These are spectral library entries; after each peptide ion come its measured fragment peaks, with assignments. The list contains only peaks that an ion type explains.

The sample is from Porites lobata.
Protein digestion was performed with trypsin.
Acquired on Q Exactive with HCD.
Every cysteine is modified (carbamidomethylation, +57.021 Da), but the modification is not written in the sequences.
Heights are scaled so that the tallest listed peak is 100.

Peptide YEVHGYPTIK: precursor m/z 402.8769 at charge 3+
mz = 136.076 abundance = 100 ion = immonium Y
mz = 408.224 abundance = 25 ion = y7(2+)
mz = 86.097 abundance = 24 ion = immonium L/I
mz = 147.113 abundance = 23 ion = y1
mz = 110.072 abundance = 17 ion = immonium H
mz = 130.086 abundance = 16 ion = y1-17
mz = 129.102 abundance = 15 ion = y1-18
mz = 678.382 abundance = 11 ion = y6
mz = 458.296 abundance = 10 ion = y4
mz = 513.274 abundance = 10 ion = y9-18(2+)
mz = 84.081 abundance = 10 ion = immonium K-17
mz = 265.117 abundance = 7 ion = a2
mz = 260.197 abundance = 7 ion = y2
mz = 348.166 abundance = 5 ion = int(EVH-18)
mz = 237.134 abundance = 5 ion = int(VH)
mz = 586.260 abundance = 4 ion = b5
mz = 522.279 abundance = 4 ion = y9(2+)
mz = 568.252 abundance = 4 ion = b5-18
mz = 229.652 abundance = 4 ion = y4(2+)
mz = 181.097 abundance = 4 ion = int(PT-18)
mz = 293.113 abundance = 3 ion = b2
mz = 749.326 abundance = 3 ion = b6
mz = 366.178 abundance = 3 ion = int(EVH)
mz = 199.108 abundance = 3 ion = int(PT)
mz = 457.758 abundance = 3 ion = y8(2+)
mz = 815.439 abundance = 3 ion = y7
mz = 209.140 abundance = 2 ion = int(VH-28)
mz = 171.112 abundance = 2 ion = int(PT-28)
mz = 361.244 abundance = 2 ion = y3
mz = 102.055 abundance = 2 ion = immonium E
mz = 621.359 abundance = 2 ion = y5
mz = 558.265 abundance = 2 ion = a5
mz = 423.198 abundance = 2 ion = int(EVHG)
mz = 195.087 abundance = 2 ion = int(HG)
Confidence: 0.99

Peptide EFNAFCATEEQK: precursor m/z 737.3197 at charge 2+
mz = 249.123 abundance = 100 ion = a2
mz = 373.151 abundance = 73 ion = b3-18
mz = 865.372 abundance = 61 ion = y7
mz = 1012.439 abundance = 52 ion = y8
mz = 120.081 abundance = 40 ion = immonium F
mz = 444.187 abundance = 32 ion = b4-18
mz = 705.342 abundance = 29 ion = y6
mz = 259.107 abundance = 27 ion = b2-18
mz = 1083.478 abundance = 22 ion = y9
mz = 277.118 abundance = 21 ion = b2
mz = 1197.518 abundance = 20 ion = y10
mz = 391.161 abundance = 18 ion = b3
mz = 129.102 abundance = 18 ion = y1-18
mz = 147.113 abundance = 18 ion = y1
mz = 634.304 abundance = 18 ion = y5
mz = 386.204 abundance = 16 ion = y3-18
mz = 333.156 abundance = 14 ion = int(FNA)
mz = 275.171 abundance = 12 ion = y2
mz = 462.197 abundance = 12 ion = b4
mz = 258.145 abundance = 12 ion = y2-17
mz = 404.214 abundance = 10 ion = y3
mz = 158.092 abundance = 10 ion = int(NA-28)
mz = 262.118 abundance = 9 ion = int(FN)
mz = 186.086 abundance = 9 ion = int(NA)
mz = 102.055 abundance = 9 ion = a1
mz = 848.346 abundance = 9 ion = y7-17
Confidence: 0.99

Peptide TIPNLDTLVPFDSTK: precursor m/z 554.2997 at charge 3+
mz = 187.144 abundance = 100 ion = a2
mz = 694.340 abundance = 94 ion = y6
mz = 120.081 abundance = 60 ion = immonium F
mz = 440.214 abundance = 34 ion = int(PNLD)
mz = 347.674 abundance = 34 ion = y6(2+)
mz = 212.103 abundance = 29 ion = int(PN)
mz = 215.139 abundance = 24 ion = b2
mz = 116.071 abundance = 22 ion = y2-17(2+)
mz = 325.187 abundance = 15 ion = int(IPN)
mz = 654.345 abundance = 15 ion = b6
mz = 147.113 abundance = 14 ion = y1
mz = 360.155 abundance = 13 ion = int(PFD)
mz = 793.408 abundance = 13 ion = y7
mz = 129.102 abundance = 12 ion = y1-18
mz = 335.192 abundance = 12 ion = y3
mz = 450.219 abundance = 11 ion = y4
mz = 597.288 abundance = 11 ion = y5
mz = 217.134 abundance = 9 ion = int(PF-28)
mz = 636.334 abundance = 9 ion = b6-18
mz = 737.383 abundance = 8 ion = b7-18
mz = 245.129 abundance = 8 ion = int(PF)
mz = 541.262 abundance = 7 ion = int(PNLDT)
mz = 130.086 abundance = 6 ion = y1-17
mz = 676.329 abundance = 6 ion = y6-18
mz = 228.134 abundance = 6 ion = int(NL)
mz = 626.351 abundance = 4 ion = a6
Confidence: 0.98

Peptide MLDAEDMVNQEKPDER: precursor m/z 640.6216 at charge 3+
mz = 217.137 abundance = 100 ion = a2
mz = 304.161 abundance = 71 ion = y2
mz = 838.365 abundance = 42 ion = y14(2+)
mz = 516.242 abundance = 35 ion = y4
mz = 1015.481 abundance = 27 ion = y8
mz = 175.119 abundance = 24 ion = y1
mz = 245.132 abundance = 19 ion = b2
mz = 360.158 abundance = 17 ion = b3
mz = 780.851 abundance = 16 ion = y13(2+)
mz = 644.337 abundance = 15 ion = y5
mz = 623.298 abundance = 14 ion = y10(2+)
mz = 1114.548 abundance = 10 ion = y9
mz = 431.141 abundance = 10 ion = int(DAED)
mz = 680.811 abundance = 10 ion = y11(2+)
mz = 316.113 abundance = 10 ion = int(DAE)
mz = 773.374 abundance = 9 ion = y6
mz = 894.909 abundance = 9 ion = y15(2+)
mz = 508.242 abundance = 9 ion = y8(2+)
mz = 901.441 abundance = 8 ion = y7
mz = 998.454 abundance = 8 ion = y8-17
mz = 557.779 abundance = 7 ion = y9(2+)
mz = 745.332 abundance = 7 ion = y12(2+)
Confidence: 0.99

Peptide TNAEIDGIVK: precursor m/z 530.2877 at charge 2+
mz = 86.097 abundance = 100 ion = immonium L/I
mz = 216.098 abundance = 93 ion = b2
mz = 74.061 abundance = 63 ion = a1
mz = 844.476 abundance = 41 ion = y8
mz = 644.397 abundance = 39 ion = y6
mz = 147.113 abundance = 36 ion = y1
mz = 773.441 abundance = 25 ion = y7
mz = 246.181 abundance = 25 ion = y2
mz = 129.102 abundance = 23 ion = y1-18
mz = 416.286 abundance = 20 ion = y4
mz = 199.071 abundance = 18 ion = b2-17
mz = 287.134 abundance = 17 ion = b3
mz = 286.139 abundance = 14 ion = int(IDG)
mz = 399.151 abundance = 13 ion = b4-17
mz = 130.086 abundance = 12 ion = y1-17
mz = 198.087 abundance = 11 ion = b2-18
mz = 188.103 abundance = 11 ion = a2
mz = 143.118 abundance = 11 ion = int(GI-28)
mz = 84.045 abundance = 11 ion = immonium E-18
mz = 87.056 abundance = 10 ion = immonium N
mz = 171.113 abundance = 10 ion = int(GI)
mz = 215.139 abundance = 10 ion = int(EI-28)
mz = 359.264 abundance = 10 ion = y3
mz = 243.134 abundance = 9 ion = int(EI)
mz = 385.208 abundance = 9 ion = int(DGIV)
mz = 270.108 abundance = 9 ion = b3-17
mz = 84.081 abundance = 9 ion = immonium K-17
mz = 186.087 abundance = 9 ion = int(NA)
mz = 201.086 abundance = 8 ion = int(AE)
mz = 102.055 abundance = 8 ion = immonium E
mz = 88.040 abundance = 7 ion = immonium D
mz = 158.092 abundance = 7 ion = int(NA-28)
Confidence: 0.99